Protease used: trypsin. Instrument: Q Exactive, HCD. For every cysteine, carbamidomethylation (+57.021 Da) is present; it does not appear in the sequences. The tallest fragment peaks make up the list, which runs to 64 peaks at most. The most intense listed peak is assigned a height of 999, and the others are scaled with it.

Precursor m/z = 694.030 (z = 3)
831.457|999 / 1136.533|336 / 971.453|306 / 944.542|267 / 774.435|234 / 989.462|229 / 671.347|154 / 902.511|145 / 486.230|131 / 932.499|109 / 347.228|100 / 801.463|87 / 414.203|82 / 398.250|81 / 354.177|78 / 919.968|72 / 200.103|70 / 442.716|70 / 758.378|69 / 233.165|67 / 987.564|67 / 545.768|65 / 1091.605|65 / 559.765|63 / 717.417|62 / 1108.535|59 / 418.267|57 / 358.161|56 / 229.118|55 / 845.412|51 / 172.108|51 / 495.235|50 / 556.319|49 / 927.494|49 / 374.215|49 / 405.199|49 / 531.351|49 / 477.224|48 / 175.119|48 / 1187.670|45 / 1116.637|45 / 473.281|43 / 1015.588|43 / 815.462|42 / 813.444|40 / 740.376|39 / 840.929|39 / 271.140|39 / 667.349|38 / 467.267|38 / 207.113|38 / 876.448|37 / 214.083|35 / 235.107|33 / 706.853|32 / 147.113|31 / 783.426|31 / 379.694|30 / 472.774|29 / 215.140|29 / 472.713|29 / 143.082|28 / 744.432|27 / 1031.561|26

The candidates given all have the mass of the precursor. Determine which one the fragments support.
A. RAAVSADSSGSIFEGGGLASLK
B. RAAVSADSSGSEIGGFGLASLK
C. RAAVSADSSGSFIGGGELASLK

RAAVSADSSGSFIGGGELASLK, candidate C. b and y ions matched: 14 for A, 14 for B and 19 for C.

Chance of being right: 99%
Peak assignments: 143.082 is internal AA, 147.113 is y1, 207.113 is internal SF-28, 235.107 is internal SF, 347.228 is y3, 379.694 is b8^2+, 398.250 is b4, 414.203 is b9-18^2+, 418.267 is y4, 442.716 is b10-18^2+, 472.774 is y10^2+, 486.230 is b11-18^2+, 495.235 is b11^2+, 531.351 is y5, 556.319 is b6, 559.765 is b12-18^2+, 671.347 is b7, 717.417 is y7, 758.378 is b8, 774.435 is y8, 813.444 is y9-18, 831.457 is y9, 845.412 is b9, 944.542 is y10, 971.453 is b11-18, 989.462 is b11, 1091.605 is y11, 1108.535 is a12, 1136.533 is b12